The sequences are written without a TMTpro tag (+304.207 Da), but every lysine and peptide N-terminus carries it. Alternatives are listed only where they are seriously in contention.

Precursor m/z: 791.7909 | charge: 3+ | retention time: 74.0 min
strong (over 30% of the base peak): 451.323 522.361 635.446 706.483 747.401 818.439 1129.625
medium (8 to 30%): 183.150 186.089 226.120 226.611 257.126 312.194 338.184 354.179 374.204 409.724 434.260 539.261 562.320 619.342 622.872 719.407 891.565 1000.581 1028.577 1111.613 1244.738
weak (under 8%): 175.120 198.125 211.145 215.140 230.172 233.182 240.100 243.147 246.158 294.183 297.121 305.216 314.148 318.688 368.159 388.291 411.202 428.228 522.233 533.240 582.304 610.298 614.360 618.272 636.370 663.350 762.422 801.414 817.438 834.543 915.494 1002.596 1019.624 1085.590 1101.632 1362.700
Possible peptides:
1. EQGQAPITPQQGQALAK (0.99)
Calculated mass: 2372.3309 Da | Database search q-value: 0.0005 | Protein: Rho-related GTP-binding protein RhoG (Rhog, P84096) | Protein positions: 131-147 | Taxon: Mus musculus | Order not fixed by the main ion series: P9-Q10
Fragment matches:
y1: 451.32
y2: 522.36
y3: 635.45
y4: 706.48
y5: 834.54
y6: 891.57
y7: 1019.62
y9: 1244.74
y9++: 622.87
b1: 434.26
b2: 562.32
b3: 619.34
b4: 747.40
b5: 818.44
b6: 915.49
b7: 1028.58
b8: 1129.63
y7-NH3: 1002.60
y9-NH3++: 614.36
b5-NH3: 801.41
b8-H2O: 1111.61
a4: 719.41
a7: 1000.58
a8: 1101.63
int. PI-CO: 183.15
int. QG: 186.09
int. PQ-CO: 198.13
int. PI: 211.15
int. IT: 215.14
int. PQ: 226.12
int. QQ: 257.13
int. PIT-H2O: 294.18
int. PIT: 312.19
int. QGQ: 314.15
int. PQQ: 354.18
int. PQQG: 411.20
int. PQQGQ: 539.26
int. PQQGQA: 610.30
tag ion: 305.22

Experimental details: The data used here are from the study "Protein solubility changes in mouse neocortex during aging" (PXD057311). This sample is of Mus musculus origin. Sample conditions: run type: fraction series; material: neocortex; fraction: basic pH fraction 64. Cleavage enzyme: trypsin. Instrument and fragmentation method: Orbitrap Exploris 480, HCD.